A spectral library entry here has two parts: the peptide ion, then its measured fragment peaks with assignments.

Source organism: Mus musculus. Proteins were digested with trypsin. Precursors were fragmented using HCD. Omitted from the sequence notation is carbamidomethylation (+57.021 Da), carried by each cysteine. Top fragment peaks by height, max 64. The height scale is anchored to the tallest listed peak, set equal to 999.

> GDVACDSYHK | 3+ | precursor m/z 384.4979
101.071 | 235 / 102.055 | 217 /
110.072 | 999 [H immonium] / 114.092 | 191 /
115.087 | 111 / 120.081 | 520 /
127.050 | 989 / 129.066 | 75 /
129.103 | 851 [y1-H2O] / 130.086 | 502 [y1-NH3] /
133.043 | 292 [C(cam) immonium] / 135.023 | 72 /
136.076 | 605 [Y immonium] / 142.087 | 69 /
143.118 | 353 / 145.061 | 318 [a2] /
147.076 | 55 / 147.113 | 974 [y1] /
156.077 | 249 / 161.093 | 69 /
171.077 | 57 / 171.113 | 77 /
173.056 | 346 [b2] / 183.113 | 400 /
186.149 | 66 / 187.108 | 372 /
189.087 | 90 / 197.128 | 80 /
201.124 | 62 / 207.113 | 94 /
215.049 | 189 / 226.118 | 82 /
237.123 | 189 / 240.098 | 60 /
240.135 | 173 / 246.181 | 62 /
247.107 | 87 / 258.145 | 440 /
265.118 | 83 / 266.161 | 227 [y2-H2O] /
276.064 | 73 / 276.156 | 194 /
277.752 | 55 / 284.172 | 226 [y2] /
290.191 | 72 / 301.130 | 59 /
303.203 | 113 / 338.805 | 57 /
340.821 | 77 / 366.801 | 71 /
388.160 | 57 [int. SYH] / 405.166 | 284 [y6++] /
424.751 | 58 / 439.218 | 71 /
440.685 | 82 [y7++] / 491.756 | 58 /
534.267 | 207 [y4] / 540.265 | 106 /
594.283 | 62 / 649.295 | 321 [y5] /
809.323 | 113 [y6] / 880.364 | 70 [y7] /
881.362 | 77 [y7 iso1] / 926.218 | 71
Confidence in the match: secure

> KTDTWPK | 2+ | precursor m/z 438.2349
101.108 | 34 [a1] / 102.092 | 17 /
110.071 | 21 / 119.049 | 25 /
129.097 | 21 / 129.102 | 993 [y1-H2O] /
129.107 | 25 / 130.065 | 179 /
130.086 | 242 [y1-NH3] / 132.081 | 28 /
133.043 | 24 / 135.128 | 41 /
136.076 | 645 / 146.129 | 16 /
147.113 | 458 [y1] / 151.087 | 19 /
159.092 | 342 [W immonium] / 170.060 | 21 /
181.097 | 22 / 181.133 | 19 /
185.128 | 26 / 198.123 | 21 /
215.655 | 28 / 216.134 | 26 /
217.082 | 86 [int. TD] / 225.138 | 21 /
226.155 | 256 [y2-H2O] / 227.138 | 35 [y2-NH3] /
234.145 | 145 / 244.165 | 999 [y2] /
244.175 | 19 / 249.160 | 120 /
260.138 | 19 [int. TW-CO] / 288.136 | 22 [int. TW] /
300.118 | 21 [int. TDT-H2O] / 301.187 | 30 /
310.137 | 17 / 313.152 | 17 /
317.218 | 177 / 318.130 | 118 [int. TDT] /
324.100 | 18 / 331.161 | 32 /
345.177 | 30 [b3] / 348.188 | 24 /
385.151 | 28 / 414.155 | 22 /
428.213 | 30 [b4-H2O] / 429.722 | 32 [parent-NH3++] /
430.245 | 60 [y3] / 431.181 | 26 /
458.204 | 32 / 486.198 | 33 /
518.252 | 20 / 518.754 | 22 /
531.293 | 123 [y4] / 604.306 | 23 /
605.320 | 17 / 646.319 | 87 [y5] /
660.324 | 59 / 688.319 | 67 /
729.356 | 21 [b6] / 747.368 | 271 [y6] /
757.348 | 18 / 823.385 | 63
Confidence in the match: secure

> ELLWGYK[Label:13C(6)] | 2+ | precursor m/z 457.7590
70.066 | 23 / 71.086 | 14 /
72.082 | 98 / 84.045 | 97 [E-H2O immonium] /
84.082 | 21 / 86.097 | 999 [L/I immonium] /
87.045 | 23 / 89.060 | 60 /
89.099 | 116 / 92.020 | 15 /
92.025 | 21 / 102.056 | 95 [a1] /
103.040 | 19 / 104.054 | 16 /
107.050 | 13 / 107.071 | 22 /
110.072 | 21 / 112.063 | 15 /
120.081 | 130 / 129.067 | 28 /
130.066 | 95 / 133.086 | 57 /
135.123 | 180 [y1-H2O] / 136.076 | 158 [Y immonium] /
136.107 | 146 [y1-NH3] / 141.066 | 24 /
141.103 | 46 / 142.242 | 12 /
149.024 | 71 / 152.130 | 12 /
153.133 | 262 [y1] / 159.092 | 392 [W immonium] /
160.067 | 22 / 163.133 | 156 /
170.061 | 15 / 171.101 | 14 /
172.097 | 14 / 187.087 | 28 /
193.097 | 62 / 197.129 | 178 /
215.140 | 252 [a2] / 240.135 | 14 /
243.134 | 77 [b2] / 244.108 | 67 [int. WG] /
271.638 | 17 [y4-NH3++] / 272.176 | 49 [int. LW-CO] /
298.188 | 14 [y2-H2O] / 300.172 | 22 [int. LW] /
316.197 | 86 [y2] / 325.213 | 216 /
357.195 | 18 [int. LWG] / 373.218 | 299 [y3] /
406.924 | 20 / 407.169 | 15 [int. WGY] /
422.953 | 17 / 439.844 | 67 /
496.292 | 17 / 524.288 | 18 [b4-H2O] /
557.609 | 14 / 559.299 | 226 [y4] /
672.380 | 76 [y5] / 764.791 | 15 /
770.684 | 17 / 789.907 | 14
Confidence in the match: secure